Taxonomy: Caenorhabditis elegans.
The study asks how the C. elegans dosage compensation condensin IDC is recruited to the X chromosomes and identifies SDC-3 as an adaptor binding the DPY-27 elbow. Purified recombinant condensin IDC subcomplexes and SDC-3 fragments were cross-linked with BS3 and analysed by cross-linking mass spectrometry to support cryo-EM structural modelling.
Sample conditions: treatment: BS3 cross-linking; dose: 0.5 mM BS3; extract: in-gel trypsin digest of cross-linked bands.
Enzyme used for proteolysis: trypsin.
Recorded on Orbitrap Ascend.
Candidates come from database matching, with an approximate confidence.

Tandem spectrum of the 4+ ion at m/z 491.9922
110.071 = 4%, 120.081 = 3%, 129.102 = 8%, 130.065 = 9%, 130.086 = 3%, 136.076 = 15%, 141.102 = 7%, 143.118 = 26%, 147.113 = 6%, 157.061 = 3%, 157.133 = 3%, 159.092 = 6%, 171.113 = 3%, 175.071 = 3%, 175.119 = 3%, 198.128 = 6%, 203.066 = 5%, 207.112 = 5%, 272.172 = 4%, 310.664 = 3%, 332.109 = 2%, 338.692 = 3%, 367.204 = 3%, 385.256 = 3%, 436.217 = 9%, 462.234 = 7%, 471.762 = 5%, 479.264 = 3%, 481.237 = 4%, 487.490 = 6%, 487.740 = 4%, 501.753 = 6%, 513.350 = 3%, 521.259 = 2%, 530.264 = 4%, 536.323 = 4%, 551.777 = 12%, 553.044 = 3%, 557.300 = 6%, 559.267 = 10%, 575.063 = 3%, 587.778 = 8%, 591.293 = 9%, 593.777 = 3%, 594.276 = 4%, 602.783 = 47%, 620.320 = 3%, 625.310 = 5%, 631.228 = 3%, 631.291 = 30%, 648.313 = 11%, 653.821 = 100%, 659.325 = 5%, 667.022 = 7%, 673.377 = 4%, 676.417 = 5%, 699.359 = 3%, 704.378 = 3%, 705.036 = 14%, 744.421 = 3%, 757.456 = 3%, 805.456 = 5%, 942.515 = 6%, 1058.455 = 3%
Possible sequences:
1) [+57.0215]-KFEWLSDEEAHFNKK [45%]
2) K[+57.0215]FEWLSDEEAHFNKK [15%]
3) KFE[+57.0215]WLSDEEAHFNKK [10%]
The fragments leave the site open.
Neutral mass: 1963.940 Da
Peak assignments for the leading candidate: y1 +K at 147.113; y4 +FNK at 536.323; y5 +H at 673.377; y6 +A at 744.421; y8++ +EE at 501.753; y9++ +D at 559.267; y10++ +S at 602.783; y11++ +L at 659.325; b3 +[+57.0215]-KFE at 462.234; b4 +W at 648.313; y1-H2O at 129.102; y1-NH3 at 130.086; y10-H2O++ at 593.777; b4-NH3 at 631.291; a4 at 620.320; prec-H2O++++ at 487.490; prec-NH3++++ at 487.740; SDE internal at 332.109; imm(H) at 110.071; imm(F) at 120.081; imm(W) at 159.092; y10-H2O++ M+1 at 594.276